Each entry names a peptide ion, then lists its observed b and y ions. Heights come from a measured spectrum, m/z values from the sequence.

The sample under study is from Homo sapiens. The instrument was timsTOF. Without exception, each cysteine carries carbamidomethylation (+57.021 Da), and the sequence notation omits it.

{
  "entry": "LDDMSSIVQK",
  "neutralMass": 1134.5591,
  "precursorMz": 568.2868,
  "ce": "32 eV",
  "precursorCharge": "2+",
  "data": [[275.171, 48, "y2+"], [374.240, 100, "y3+"], [487.324, 67, "y4+"], [574.356, 87, "y5+"], [649.250, 91, "b6+"], [661.388, 34, "y6+"], [762.334, 22, "b7+"], [861.402, 32, "b8+"], [989.461, 35, "b9+"], [1022.482, 32, "y9+"]]
}

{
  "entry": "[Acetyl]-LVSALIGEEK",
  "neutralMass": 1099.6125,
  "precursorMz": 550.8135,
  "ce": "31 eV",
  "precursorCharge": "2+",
  "data": [[413.239, 88, "b4+"], [462.219, 87, "y4+"], [526.324, 35, "b5+"], [575.304, 86, "y5+"], [639.408, 67, "b6+"], [688.388, 100, "y6+"], [759.425, 40, "y7+"], [954.514, 28, "b9+"]]
}

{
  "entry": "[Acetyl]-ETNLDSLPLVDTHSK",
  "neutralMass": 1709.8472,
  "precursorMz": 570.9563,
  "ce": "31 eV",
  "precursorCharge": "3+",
  "data": [[273.108, 62, "b2+"], [400.219, 100, "y7++"], [472.251, 27, "y4+"], [500.235, 35, "b4+"], [505.287, 73, "y9++"], [606.317, 62, "y11++"], [615.262, 61, "b5+"], [686.347, 45, "y6+"], [702.294, 48, "b6+"], [719.880, 74, "y13++"], [896.484, 58, "y8+"], [1009.568, 54, "y9+"]]
}

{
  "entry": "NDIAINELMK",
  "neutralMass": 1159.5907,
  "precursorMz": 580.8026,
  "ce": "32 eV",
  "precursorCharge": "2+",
  "data": [[230.077, 21, "b2+"], [278.153, 11, "y2+"], [343.161, 25, "b3+"], [391.237, 24, "y3+"], [414.198, 15, "b4+"], [520.280, 11, "y4+"], [634.323, 49, "y5+"], [747.407, 40, "y6+"], [770.368, 11, "b7+"], [818.444, 100, "y7+"], [931.528, 14, "y8+"], [1046.555, 8, "y9+"]]
}

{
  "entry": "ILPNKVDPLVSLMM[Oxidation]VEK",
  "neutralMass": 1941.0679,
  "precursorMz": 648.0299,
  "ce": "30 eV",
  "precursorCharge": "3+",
  "data": [[438.271, 22, "b4+"], [439.261, 22, "b8++"], [495.803, 54, "b9++"], [522.259, 36, "y4+"], [545.337, 16, "b10++"], [581.814, 100, "y10++"], [653.300, 30, "y5+"], [766.384, 26, "y6+"], [780.461, 56, "b7+"], [809.931, 43, "y14++"], [853.416, 38, "y7+"], [858.457, 61, "y15++"], [877.514, 54, "b8+"], [914.999, 33, "y16++"], [952.484, 30, "y8+"], [990.598, 17, "b9+"], [1065.568, 58, "y9+"]]
}

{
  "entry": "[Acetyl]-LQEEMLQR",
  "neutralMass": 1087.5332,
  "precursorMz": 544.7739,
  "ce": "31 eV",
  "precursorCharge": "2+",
  "data": [[284.160, 21, "b2+"], [303.178, 13, "y2+"], [413.203, 21, "b3+"], [416.262, 34, "y3+"], [542.246, 23, "b4+"], [547.302, 34, "y4+"], [673.286, 26, "b5+"], [676.345, 39, "y5+"], [786.370, 5, "b6+"], [805.387, 100, "y6+"], [914.429, 20, "b7+"], [933.446, 20, "y7+"]]
}

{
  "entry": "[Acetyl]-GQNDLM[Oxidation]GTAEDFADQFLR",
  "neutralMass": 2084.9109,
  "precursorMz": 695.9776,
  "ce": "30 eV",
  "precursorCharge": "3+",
  "data": [[435.271, 43, "y3+"], [457.168, 58, "b4+"], [506.248, 95, "y8++"], [563.330, 100, "y4+"], [678.357, 68, "y5+"], [749.394, 66, "y6+"], [896.462, 36, "y7+"], [1011.489, 49, "y8+"], [1211.569, 47, "y10+"], [1369.638, 58, "y12+"]]
}

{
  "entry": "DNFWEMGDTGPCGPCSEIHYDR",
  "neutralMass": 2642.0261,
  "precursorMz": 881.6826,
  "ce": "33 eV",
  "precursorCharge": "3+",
  "data": [[230.077, 41, "b2+"], [377.146, 64, "b3+"], [416.701, 42, "y6++"], [453.209, 28, "y3+"], [460.217, 78, "y7++"], [563.225, 54, "b4+"], [588.759, 58, "y9++"], [590.268, 25, "y4+"], [617.269, 33, "y10++"], [692.267, 20, "b5+"], [697.285, 83, "y11++"], [745.811, 100, "y12++"], [774.322, 74, "y13++"], [823.308, 55, "b6+"], [824.846, 59, "y14++"], [880.329, 37, "b7+"], [882.359, 67, "y15++"], [910.870, 73, "y16++"], [976.390, 42, "y17++"], [995.356, 53, "b8+"], [1040.911, 42, "y18++"], [1096.404, 27, "b9+"], [1133.951, 35, "y19++"], [1153.426, 46, "b10+"], [1207.485, 44, "y20++"], [1410.509, 16, "b12+"], [1490.615, 15, "y12+"], [1648.684, 20, "y14+"]]
}

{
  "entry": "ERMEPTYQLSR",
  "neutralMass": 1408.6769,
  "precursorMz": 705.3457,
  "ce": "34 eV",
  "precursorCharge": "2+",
  "data": [[262.151, 85, "y2+"], [375.235, 86, "y3+"], [417.191, 64, "b3+"], [546.234, 100, "b4+"], [666.357, 44, "y5+"], [744.334, 57, "b6+"], [864.457, 55, "y7+"], [907.398, 68, "b7+"], [1035.456, 64, "b8+"], [1124.541, 66, "y9+"], [1148.541, 65, "b9+"], [1235.573, 80, "b10+"]]
}

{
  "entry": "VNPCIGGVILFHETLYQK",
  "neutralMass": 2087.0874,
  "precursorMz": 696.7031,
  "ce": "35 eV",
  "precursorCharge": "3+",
  "data": [[214.119, 8, "b2+"], [275.171, 9, "y2+"], [276.163, 6, "y4++"], [311.171, 5, "b3+"], [391.208, 7, "y6++"], [438.235, 8, "y3+"], [459.738, 21, "y7++"], [471.202, 3, "b4+"], [533.272, 13, "y8++"], [551.319, 16, "y4+"], [584.286, 13, "b5+"], [589.814, 28, "y9++"], [646.356, 8, "y10++"], [652.366, 7, "y5+"], [654.350, 20, "b12++"], [695.890, 21, "y11++"], [698.329, 3, "b7+"], [724.401, 4, "y12++"], [752.912, 45, "y13++"], [781.409, 17, "y6+"], [797.397, 4, "b8+"], [809.454, 39, "y14++"], [889.469, 8, "y15++"], [907.469, 4, "b16++"], [910.482, 4, "b9+"], [918.468, 23, "y7+"], [937.995, 100, "y16++"], [995.017, 6, "y17++"], [1023.566, 4, "b10+"], [1065.536, 25, "y8+"], [1178.620, 11, "y9+"], [1291.704, 6, "y10+"], [1390.773, 4, "y11+"], [1504.816, 8, "y13+"], [1617.900, 2, "y14+"]]
}

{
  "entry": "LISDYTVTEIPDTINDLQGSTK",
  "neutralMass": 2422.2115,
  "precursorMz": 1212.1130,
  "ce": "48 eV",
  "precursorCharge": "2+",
  "data": [[392.214, 87, "y4+"], [520.273, 69, "y5+"], [592.298, 84, "b5+"], [633.357, 62, "y6+"], [748.384, 80, "y7+"], [792.414, 70, "b7+"], [893.461, 69, "b8+"], [1022.504, 56, "b9+"], [1135.588, 100, "b10+"], [1288.638, 30, "y12+"], [1401.722, 44, "y13+"], [1530.765, 71, "y14+"]]
}